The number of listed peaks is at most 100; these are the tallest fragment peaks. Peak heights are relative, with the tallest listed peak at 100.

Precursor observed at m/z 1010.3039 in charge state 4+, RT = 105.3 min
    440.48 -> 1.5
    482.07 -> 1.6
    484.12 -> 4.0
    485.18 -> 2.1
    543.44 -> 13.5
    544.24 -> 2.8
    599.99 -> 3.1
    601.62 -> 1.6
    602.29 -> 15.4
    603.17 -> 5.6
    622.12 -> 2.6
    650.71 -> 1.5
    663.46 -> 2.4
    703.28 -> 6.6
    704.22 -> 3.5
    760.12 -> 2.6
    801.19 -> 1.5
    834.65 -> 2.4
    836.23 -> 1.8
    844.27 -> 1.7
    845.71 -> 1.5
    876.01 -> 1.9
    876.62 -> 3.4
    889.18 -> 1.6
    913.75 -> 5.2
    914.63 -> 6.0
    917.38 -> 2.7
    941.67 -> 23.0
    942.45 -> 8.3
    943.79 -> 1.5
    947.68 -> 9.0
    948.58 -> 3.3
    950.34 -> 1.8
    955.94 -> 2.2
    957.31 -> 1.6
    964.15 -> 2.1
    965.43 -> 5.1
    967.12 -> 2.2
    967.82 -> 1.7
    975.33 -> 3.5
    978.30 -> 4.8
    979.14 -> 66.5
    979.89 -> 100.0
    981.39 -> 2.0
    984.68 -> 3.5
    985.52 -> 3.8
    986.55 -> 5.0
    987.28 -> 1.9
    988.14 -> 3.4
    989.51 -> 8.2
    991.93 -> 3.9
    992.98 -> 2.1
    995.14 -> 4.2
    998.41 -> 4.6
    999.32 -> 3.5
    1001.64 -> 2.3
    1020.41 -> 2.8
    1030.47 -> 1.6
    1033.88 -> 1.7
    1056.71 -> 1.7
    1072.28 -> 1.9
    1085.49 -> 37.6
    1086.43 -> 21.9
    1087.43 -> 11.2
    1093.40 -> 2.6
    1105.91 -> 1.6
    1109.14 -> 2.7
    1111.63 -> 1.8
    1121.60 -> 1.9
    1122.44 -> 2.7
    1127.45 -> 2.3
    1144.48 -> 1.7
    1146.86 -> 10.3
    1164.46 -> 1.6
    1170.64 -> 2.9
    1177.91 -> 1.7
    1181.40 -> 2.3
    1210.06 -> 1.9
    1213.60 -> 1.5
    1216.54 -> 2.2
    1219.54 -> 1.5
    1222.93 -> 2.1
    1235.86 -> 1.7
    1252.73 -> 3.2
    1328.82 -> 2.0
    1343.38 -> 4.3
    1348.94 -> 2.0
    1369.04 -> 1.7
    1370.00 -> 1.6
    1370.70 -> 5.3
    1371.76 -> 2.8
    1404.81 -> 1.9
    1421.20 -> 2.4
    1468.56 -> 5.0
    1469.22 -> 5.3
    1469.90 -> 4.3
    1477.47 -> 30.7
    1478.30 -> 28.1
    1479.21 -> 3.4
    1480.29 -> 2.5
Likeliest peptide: [+229.1629]-TSLILSLVGEEFPEEVPARAEEITIPADVTPEK[+229.1629]
Assignment confidence: very likely, 90%
Other contenders: none in contention
Chemical formula: C176[13C]8H299N39[15N]2O59 | Calculated monoisotopic mass: 4037.1866 Da | Precursor error: -0.0 ppm | Intensity explained: 22% | Species: Mus musculus | Measured neutral mass: 4037.186 Da
Matched peaks: 1085.49 (y_8), 1477.47 (b_25 2+), 1086.43 (y_8 M+1), 602.29 (y_3), 543.44 (y_8 2+), 703.28 (y_4), 603.17 (y_3 M+1), 704.22 (y_4 M+1), 917.38 (y_6)

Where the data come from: The origin of the sample is Mus musculus. Proteins were subjected to digestion with trypsin. Fragment ions were generated by CID. Fragments were measured at unit resolution, so match them within 0.5 m/z.